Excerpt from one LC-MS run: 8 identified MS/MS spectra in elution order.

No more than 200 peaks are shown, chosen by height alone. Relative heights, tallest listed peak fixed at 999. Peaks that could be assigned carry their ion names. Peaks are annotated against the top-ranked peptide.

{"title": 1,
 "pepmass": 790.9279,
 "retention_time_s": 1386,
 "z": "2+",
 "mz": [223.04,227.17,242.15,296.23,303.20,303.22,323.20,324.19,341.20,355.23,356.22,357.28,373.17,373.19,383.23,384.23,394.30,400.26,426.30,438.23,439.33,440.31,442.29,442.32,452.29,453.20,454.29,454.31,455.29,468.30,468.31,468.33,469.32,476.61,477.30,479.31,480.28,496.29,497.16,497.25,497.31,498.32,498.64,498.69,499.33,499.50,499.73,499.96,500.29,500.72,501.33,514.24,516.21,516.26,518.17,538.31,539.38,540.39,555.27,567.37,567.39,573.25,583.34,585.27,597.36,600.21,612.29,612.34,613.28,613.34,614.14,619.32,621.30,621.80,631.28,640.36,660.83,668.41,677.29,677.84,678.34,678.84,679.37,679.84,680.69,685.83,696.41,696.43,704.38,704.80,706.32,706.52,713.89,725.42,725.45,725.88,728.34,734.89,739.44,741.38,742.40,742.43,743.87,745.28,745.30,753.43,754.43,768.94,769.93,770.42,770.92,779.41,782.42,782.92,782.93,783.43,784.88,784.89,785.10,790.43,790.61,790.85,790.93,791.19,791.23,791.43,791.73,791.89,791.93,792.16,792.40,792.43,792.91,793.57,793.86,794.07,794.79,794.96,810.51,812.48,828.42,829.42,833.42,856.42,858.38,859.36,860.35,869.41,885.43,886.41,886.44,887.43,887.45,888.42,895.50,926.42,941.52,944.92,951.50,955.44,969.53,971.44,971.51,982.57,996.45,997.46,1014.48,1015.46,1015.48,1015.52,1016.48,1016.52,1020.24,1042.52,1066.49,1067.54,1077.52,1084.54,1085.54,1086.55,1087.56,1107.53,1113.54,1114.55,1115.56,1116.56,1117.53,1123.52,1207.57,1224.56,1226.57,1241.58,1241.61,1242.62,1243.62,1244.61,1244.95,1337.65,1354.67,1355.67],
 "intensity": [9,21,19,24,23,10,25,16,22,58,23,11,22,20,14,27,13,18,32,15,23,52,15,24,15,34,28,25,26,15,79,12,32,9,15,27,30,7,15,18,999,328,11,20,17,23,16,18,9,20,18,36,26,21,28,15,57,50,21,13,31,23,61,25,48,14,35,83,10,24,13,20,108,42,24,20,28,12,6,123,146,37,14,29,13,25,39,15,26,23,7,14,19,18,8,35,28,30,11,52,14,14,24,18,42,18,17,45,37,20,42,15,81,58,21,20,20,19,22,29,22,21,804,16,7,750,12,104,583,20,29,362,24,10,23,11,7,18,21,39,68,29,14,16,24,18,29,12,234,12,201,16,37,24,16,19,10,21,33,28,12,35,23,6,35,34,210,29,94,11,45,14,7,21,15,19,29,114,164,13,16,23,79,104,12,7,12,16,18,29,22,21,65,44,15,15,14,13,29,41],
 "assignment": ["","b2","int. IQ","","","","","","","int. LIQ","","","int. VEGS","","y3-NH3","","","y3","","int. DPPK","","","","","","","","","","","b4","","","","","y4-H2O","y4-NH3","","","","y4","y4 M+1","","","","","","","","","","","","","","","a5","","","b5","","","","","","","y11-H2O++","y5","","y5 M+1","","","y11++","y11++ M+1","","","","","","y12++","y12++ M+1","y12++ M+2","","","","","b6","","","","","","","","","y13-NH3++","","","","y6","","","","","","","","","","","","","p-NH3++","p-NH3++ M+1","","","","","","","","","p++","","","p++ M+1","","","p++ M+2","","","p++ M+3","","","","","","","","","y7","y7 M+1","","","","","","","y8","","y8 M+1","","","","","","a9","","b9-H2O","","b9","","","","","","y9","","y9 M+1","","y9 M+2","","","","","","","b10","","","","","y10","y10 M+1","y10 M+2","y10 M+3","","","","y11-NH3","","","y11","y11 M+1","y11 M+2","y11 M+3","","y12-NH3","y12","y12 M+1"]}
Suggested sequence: LLIQVEGSEDPPKR
How sure: 0.99

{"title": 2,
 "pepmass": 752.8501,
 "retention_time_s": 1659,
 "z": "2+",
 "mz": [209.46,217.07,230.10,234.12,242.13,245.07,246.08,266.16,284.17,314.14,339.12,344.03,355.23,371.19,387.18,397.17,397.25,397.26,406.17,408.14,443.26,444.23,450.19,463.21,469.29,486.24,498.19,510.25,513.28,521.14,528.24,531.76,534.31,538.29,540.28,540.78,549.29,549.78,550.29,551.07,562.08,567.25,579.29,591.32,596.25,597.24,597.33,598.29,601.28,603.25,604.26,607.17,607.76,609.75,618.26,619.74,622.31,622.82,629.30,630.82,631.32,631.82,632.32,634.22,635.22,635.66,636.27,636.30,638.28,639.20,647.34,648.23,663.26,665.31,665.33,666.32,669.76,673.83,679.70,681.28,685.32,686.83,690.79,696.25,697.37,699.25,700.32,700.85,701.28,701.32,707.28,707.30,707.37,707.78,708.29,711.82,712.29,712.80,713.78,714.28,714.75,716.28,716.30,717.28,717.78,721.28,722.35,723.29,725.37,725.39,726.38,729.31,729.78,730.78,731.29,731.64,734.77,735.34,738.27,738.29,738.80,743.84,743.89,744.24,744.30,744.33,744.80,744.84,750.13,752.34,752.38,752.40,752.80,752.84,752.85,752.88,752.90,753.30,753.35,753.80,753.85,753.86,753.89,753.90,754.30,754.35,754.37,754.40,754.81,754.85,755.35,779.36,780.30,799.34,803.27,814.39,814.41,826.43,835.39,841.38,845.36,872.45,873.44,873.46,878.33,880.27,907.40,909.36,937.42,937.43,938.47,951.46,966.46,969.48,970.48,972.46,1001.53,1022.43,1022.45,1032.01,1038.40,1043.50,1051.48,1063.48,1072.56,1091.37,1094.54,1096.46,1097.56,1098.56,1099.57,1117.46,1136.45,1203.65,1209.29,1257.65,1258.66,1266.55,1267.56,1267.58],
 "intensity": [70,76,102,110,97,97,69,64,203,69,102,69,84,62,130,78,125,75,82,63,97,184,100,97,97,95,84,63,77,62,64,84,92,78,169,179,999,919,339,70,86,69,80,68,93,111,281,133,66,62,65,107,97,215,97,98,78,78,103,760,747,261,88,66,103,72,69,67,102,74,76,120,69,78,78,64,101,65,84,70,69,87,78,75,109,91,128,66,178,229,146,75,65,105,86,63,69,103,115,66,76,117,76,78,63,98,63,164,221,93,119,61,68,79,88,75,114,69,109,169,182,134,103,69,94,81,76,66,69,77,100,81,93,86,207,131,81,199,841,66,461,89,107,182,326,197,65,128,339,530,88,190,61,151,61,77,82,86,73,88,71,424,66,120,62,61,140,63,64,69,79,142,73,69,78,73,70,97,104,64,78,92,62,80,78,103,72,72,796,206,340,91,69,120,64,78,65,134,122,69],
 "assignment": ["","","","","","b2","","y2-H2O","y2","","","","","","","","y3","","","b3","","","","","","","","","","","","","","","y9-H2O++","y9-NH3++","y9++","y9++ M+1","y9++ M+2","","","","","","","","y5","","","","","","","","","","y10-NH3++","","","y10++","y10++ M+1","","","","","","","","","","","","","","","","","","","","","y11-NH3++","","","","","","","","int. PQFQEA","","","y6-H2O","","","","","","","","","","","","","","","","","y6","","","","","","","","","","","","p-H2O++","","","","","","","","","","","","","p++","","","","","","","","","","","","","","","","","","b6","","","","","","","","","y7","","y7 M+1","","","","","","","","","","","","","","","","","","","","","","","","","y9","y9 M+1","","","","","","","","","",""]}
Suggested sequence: DEYPQFQEALHK
How sure: 0.99

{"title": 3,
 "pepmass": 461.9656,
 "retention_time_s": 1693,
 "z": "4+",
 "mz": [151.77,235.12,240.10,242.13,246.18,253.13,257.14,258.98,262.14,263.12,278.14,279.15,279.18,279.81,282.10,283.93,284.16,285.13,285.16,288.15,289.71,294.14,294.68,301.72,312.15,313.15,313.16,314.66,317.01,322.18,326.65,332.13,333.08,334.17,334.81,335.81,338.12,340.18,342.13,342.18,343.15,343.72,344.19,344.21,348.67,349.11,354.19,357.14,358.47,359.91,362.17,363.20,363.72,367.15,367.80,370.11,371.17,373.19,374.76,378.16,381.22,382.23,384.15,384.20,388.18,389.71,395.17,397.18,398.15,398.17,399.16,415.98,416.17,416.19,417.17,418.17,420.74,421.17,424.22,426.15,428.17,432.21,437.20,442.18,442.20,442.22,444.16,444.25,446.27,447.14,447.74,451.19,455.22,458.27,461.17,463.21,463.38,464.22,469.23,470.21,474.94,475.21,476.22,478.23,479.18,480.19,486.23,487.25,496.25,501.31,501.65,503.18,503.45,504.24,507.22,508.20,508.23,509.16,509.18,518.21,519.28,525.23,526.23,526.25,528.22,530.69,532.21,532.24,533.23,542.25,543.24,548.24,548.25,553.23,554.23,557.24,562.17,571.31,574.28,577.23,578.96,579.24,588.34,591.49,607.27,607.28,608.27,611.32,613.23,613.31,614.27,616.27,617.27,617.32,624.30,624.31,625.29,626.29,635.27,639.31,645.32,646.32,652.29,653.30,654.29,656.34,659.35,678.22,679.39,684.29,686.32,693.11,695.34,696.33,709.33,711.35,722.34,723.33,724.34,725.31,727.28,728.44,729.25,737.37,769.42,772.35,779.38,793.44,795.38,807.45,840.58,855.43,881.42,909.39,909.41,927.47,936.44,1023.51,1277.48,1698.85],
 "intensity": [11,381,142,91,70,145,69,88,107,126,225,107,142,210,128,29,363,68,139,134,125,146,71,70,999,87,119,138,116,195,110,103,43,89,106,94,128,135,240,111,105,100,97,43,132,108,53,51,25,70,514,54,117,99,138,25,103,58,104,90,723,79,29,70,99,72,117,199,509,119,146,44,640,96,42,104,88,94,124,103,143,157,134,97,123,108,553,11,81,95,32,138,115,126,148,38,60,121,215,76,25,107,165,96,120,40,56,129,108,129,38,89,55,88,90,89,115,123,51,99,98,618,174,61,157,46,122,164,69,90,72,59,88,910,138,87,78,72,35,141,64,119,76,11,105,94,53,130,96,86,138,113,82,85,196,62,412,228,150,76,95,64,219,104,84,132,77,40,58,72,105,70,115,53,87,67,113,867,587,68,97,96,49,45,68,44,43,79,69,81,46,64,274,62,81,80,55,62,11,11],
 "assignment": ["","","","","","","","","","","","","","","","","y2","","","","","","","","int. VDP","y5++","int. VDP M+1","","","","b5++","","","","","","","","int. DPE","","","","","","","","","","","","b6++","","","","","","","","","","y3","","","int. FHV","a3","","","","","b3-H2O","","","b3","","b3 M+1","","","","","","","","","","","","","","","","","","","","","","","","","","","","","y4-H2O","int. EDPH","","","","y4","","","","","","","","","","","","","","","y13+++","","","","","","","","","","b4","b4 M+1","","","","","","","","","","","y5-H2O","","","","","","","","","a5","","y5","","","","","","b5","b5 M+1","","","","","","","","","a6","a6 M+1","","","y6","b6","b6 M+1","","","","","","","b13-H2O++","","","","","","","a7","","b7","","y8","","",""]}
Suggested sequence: HMFHVAWVDPEDPHK
How sure: 0.99

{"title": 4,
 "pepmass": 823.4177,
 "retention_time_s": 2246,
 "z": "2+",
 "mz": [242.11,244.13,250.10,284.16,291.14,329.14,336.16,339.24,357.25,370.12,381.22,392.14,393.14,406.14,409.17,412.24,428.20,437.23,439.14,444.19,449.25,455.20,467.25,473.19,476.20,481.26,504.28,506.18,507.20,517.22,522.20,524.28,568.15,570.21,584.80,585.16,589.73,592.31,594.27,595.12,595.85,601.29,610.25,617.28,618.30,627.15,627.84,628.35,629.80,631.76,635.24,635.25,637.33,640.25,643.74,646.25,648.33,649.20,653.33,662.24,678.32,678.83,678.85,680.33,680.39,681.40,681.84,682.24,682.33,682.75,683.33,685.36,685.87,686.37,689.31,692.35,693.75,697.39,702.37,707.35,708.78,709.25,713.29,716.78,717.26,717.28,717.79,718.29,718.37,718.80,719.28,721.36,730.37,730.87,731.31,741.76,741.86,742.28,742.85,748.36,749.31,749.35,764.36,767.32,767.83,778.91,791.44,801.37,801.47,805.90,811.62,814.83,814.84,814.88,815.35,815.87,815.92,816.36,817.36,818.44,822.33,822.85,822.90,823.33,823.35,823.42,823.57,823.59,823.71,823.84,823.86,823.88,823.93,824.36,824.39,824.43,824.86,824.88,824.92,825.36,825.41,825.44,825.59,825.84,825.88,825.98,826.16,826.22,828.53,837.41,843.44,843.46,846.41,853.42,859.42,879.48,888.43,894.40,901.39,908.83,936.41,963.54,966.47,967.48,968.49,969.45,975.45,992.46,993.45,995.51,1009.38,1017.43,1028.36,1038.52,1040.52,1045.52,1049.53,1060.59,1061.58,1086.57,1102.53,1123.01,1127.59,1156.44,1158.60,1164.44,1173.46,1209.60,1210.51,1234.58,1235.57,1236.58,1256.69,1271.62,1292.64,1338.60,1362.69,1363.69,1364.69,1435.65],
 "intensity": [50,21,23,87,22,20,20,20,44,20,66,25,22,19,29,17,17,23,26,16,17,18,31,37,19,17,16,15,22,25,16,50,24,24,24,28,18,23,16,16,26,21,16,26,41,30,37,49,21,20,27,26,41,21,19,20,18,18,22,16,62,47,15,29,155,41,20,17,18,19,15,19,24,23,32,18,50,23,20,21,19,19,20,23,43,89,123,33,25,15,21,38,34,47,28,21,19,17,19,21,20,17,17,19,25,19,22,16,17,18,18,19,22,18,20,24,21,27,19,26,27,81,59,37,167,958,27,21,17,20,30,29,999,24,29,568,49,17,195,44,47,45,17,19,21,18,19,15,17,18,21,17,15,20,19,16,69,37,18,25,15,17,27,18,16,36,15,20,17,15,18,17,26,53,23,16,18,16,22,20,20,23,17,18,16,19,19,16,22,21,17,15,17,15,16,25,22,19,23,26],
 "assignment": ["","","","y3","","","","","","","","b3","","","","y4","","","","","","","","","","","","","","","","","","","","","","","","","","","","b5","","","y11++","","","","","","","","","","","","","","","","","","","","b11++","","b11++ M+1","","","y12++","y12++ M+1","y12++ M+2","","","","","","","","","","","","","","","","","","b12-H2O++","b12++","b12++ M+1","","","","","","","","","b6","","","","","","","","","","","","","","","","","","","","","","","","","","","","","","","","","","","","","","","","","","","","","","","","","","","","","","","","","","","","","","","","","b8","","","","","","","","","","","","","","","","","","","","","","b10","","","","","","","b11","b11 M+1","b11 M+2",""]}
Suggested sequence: FEDPKFEVIEKPPA
How sure: 0.90

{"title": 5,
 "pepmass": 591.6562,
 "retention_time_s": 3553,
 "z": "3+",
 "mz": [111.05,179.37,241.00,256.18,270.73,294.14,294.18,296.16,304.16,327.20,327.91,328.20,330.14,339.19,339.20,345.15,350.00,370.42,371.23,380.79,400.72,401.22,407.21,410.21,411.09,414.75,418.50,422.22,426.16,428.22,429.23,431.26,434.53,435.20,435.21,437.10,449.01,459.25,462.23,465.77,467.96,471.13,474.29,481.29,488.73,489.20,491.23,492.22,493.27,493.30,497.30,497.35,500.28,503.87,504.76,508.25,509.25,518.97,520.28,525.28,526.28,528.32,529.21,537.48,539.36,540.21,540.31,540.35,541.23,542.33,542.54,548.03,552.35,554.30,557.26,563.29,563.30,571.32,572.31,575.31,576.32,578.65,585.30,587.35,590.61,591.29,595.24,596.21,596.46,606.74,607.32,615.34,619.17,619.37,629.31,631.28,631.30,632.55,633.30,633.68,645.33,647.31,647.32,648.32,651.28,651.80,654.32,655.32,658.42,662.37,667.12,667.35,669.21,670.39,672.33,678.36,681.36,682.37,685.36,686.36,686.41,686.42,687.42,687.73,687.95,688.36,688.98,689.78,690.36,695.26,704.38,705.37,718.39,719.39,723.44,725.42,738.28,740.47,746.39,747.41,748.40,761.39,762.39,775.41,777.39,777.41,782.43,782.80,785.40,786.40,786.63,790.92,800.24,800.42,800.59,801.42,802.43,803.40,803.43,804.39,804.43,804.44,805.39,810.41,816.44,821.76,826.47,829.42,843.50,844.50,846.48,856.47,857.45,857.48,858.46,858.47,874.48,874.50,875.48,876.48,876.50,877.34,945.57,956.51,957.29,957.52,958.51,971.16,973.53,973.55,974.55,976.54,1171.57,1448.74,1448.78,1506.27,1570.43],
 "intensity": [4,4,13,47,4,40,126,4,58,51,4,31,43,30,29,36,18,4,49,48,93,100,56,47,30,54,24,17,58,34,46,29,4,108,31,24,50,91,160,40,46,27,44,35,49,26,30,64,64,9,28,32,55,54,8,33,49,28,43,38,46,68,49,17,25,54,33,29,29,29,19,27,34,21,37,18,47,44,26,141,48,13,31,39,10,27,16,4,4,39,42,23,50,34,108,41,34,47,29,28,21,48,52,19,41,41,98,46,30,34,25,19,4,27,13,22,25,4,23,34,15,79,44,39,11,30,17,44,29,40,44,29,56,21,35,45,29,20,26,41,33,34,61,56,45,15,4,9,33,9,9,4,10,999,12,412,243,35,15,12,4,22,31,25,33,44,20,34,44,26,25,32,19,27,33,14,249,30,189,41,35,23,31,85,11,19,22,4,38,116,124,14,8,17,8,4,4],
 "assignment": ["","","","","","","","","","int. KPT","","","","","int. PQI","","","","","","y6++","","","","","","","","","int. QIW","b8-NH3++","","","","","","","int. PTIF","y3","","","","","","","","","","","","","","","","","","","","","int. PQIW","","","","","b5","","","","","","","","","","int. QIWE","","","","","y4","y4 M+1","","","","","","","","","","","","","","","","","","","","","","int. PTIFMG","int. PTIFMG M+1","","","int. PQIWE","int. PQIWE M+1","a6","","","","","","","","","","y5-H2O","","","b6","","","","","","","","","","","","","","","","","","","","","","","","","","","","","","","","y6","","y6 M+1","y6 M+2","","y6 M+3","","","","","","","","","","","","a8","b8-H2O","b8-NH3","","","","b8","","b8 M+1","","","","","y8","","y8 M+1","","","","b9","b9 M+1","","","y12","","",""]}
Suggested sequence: VKPTIFMGVPQIWEK
How sure: 0.90

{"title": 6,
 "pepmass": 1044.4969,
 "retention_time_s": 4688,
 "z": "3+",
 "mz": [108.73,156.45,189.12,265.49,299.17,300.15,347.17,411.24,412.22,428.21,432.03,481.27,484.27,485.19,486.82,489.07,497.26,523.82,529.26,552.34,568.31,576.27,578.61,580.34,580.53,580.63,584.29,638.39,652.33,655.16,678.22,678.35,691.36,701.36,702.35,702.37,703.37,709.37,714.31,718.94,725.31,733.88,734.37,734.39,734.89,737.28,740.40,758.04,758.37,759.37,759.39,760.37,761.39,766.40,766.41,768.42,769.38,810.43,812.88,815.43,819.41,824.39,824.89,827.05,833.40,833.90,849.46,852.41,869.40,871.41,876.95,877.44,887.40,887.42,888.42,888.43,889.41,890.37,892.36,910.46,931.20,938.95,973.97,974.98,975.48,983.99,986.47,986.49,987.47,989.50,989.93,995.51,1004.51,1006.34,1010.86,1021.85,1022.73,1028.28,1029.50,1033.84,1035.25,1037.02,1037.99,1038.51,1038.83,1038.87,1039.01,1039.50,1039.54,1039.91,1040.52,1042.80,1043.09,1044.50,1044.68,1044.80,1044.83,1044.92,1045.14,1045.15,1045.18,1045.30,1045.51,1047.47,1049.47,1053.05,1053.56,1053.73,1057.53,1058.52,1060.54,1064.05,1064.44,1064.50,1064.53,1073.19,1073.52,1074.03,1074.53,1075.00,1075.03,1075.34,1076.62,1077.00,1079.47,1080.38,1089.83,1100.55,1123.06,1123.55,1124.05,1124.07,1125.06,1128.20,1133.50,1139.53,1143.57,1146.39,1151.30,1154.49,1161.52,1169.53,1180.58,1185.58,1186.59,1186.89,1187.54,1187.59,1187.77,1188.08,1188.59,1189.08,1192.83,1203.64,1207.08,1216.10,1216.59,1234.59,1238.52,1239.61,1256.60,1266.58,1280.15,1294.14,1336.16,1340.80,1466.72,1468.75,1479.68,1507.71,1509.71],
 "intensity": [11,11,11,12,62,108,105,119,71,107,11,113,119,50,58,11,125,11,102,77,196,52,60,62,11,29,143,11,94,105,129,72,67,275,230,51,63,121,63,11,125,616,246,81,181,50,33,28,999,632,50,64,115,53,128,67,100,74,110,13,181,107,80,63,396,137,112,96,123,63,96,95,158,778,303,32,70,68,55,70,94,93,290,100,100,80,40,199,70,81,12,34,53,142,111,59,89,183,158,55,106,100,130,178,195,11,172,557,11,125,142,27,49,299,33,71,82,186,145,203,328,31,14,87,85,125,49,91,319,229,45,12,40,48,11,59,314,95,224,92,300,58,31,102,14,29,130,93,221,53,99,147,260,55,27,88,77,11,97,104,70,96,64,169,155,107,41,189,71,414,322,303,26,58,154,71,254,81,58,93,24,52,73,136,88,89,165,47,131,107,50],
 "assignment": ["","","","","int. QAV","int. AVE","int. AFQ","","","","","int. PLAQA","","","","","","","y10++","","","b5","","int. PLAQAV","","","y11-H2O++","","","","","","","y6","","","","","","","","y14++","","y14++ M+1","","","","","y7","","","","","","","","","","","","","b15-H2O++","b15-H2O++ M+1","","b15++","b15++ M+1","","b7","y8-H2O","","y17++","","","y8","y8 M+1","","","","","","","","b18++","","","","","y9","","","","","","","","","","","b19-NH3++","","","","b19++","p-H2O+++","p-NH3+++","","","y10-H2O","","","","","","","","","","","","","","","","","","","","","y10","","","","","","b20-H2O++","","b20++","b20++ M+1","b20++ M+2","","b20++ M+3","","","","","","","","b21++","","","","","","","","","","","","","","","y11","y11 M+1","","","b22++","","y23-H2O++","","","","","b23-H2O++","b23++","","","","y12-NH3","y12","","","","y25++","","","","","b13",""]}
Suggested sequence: DVVFDYLHATAFQGTPLAQAVEGPSENVR
How sure: 0.90

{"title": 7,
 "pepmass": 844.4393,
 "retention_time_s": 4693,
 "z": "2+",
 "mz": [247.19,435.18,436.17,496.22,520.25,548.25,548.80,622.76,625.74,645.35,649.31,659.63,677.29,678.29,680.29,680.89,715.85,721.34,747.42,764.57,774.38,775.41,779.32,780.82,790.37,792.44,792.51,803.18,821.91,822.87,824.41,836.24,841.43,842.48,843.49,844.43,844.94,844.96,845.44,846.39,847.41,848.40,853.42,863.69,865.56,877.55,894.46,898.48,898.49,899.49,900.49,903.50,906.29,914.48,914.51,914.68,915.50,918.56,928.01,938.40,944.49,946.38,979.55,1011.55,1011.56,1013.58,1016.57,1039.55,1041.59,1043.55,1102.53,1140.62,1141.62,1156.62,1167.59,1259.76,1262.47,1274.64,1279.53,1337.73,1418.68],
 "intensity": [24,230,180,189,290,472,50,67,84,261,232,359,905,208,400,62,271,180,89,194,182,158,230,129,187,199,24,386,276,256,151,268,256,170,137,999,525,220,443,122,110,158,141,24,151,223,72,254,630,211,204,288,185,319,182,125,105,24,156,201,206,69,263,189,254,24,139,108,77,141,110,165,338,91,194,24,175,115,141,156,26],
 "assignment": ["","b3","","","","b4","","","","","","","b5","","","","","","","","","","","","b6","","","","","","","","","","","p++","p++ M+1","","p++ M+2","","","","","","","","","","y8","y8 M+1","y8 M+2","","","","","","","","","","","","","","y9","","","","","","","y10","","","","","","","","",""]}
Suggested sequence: (-17.03)-QHWLEIGPLDLVER
How sure: 0.90

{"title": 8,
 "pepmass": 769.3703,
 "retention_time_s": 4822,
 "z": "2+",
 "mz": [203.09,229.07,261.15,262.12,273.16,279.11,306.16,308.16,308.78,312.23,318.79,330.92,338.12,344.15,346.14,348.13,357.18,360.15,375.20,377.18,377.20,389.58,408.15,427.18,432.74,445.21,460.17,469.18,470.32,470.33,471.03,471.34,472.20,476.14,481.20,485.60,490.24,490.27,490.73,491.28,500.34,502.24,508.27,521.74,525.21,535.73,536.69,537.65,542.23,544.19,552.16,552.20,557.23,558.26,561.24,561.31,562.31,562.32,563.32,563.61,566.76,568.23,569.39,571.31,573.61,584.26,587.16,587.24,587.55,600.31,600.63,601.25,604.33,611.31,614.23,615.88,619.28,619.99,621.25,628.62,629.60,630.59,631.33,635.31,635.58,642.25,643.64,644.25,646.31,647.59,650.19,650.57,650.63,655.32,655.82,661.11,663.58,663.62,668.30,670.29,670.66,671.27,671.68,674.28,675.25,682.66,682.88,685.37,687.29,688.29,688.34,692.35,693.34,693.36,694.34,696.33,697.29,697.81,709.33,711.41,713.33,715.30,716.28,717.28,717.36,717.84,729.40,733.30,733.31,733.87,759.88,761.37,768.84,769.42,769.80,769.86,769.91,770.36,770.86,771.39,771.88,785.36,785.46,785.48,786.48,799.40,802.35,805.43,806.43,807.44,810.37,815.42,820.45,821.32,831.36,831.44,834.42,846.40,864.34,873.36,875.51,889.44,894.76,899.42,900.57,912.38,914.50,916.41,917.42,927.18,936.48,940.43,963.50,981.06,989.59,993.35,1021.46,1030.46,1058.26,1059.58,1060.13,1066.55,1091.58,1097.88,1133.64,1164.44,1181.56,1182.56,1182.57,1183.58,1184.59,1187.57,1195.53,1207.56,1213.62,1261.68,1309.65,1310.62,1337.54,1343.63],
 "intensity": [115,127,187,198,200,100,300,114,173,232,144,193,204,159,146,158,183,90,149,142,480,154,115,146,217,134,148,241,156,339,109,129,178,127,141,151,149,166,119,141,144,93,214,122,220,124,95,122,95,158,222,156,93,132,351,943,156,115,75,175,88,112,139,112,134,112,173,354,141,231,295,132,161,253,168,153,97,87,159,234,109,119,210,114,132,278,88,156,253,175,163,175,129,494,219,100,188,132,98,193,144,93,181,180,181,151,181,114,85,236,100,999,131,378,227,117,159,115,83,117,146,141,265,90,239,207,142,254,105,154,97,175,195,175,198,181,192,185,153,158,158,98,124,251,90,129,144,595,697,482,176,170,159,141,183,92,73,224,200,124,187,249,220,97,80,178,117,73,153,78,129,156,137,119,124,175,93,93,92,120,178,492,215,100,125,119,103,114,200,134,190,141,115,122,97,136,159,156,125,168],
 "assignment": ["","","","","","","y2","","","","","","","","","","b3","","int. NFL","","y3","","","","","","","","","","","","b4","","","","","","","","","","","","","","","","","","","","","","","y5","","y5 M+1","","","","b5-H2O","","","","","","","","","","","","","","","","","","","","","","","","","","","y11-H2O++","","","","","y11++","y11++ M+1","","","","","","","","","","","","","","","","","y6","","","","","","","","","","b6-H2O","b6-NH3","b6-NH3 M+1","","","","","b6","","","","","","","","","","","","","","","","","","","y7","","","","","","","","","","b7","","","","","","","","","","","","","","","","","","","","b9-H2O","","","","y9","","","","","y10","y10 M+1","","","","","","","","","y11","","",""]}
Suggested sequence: DLQDNFLMALAMR
How sure: 0.99

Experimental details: Washed sperm were sonicated in lysis buffer, and protein was quantified by BCA and digested with trypsin. Peptides were separated on a 25 cm C18 column with a nanoElute UHPLC and analysed label-free on a timsTOF Pro in PASEF mode. Conditions of this sample: organism: Macaca fascicularis; material: sperm. Proteins were proteolysed with trypsin. Recorded on timsTOF Pro.